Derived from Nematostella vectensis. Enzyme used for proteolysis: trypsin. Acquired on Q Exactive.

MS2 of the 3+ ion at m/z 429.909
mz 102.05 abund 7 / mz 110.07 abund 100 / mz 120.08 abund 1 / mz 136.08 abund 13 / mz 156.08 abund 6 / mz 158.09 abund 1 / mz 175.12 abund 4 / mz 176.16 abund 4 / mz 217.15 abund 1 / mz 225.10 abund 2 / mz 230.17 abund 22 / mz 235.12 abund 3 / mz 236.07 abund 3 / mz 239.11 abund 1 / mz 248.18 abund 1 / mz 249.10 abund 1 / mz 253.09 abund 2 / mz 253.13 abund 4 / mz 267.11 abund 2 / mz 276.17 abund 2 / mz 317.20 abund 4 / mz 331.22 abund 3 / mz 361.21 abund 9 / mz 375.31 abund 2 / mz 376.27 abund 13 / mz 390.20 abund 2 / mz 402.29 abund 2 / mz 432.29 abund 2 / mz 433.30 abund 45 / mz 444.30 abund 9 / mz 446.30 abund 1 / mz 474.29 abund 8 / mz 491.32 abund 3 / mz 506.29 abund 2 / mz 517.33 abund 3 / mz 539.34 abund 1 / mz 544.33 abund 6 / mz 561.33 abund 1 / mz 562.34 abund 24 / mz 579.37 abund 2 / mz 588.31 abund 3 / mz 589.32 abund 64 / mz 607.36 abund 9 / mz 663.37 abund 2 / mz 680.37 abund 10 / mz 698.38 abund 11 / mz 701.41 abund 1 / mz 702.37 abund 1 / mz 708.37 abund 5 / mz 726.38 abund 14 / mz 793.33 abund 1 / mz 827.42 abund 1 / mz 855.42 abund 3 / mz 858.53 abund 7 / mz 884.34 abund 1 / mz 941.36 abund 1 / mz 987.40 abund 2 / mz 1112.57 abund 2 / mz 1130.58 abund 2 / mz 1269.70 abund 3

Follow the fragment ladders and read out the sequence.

The 3+ precursor at m/z 429.909 corresponds to a neutral mass of 1286.705 Da.

y-ion series, C-terminus onward, starting at 19.018 (water plus a proton):
y1 376.27: +357.25 = K(+229.16)
y2 433.30: +57.03 = G
y3 562.34: +129.04 = E
From the last y ion to the intact peptide (MH+): 725.37 = an open gap

The b ladder begins at 1.007 (a proton) and is read from the N-terminus:
b1 361.21: +360.20 = M with the terminal +229.16
b2 474.29: +113.08 = L/I
b3 589.32: +115.03 = D
b4 726.38: +137.06 = H
b5 855.42: +129.04 = E
Mass difference, last b ion to MH+ minus H2O: 414.28 = tentatively G + K(+229.16), order unknown

The matched sequence, [TMT6plex]-MLDHEGK[TMT6plex], has a theoretical mass of 1286.706 Da. The steps do not tell L from I, so the letters chosen there are not shown by the ladders.

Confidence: near certain, 99%
Assigned peaks: imm. E = 102.05, imm. H = 110.07, y2++ = 217.15, int DH-CO = 225.10, cleaved tag = 230.17, int HE-CO = 239.11, int HE-H2O = 249.10, int DH = 253.09, int HE = 267.11, b1+ = 361.21, y1+ = 376.27, y2+ = 433.30, a2+ = 446.30, b2+ = 474.29, y3-H2O+ = 544.33, y3+ = 562.34, b3+ = 589.32, a4+ = 698.38, b4-H2O+ = 708.37, b4+ = 726.38, a5+ = 827.42, b5+ = 855.42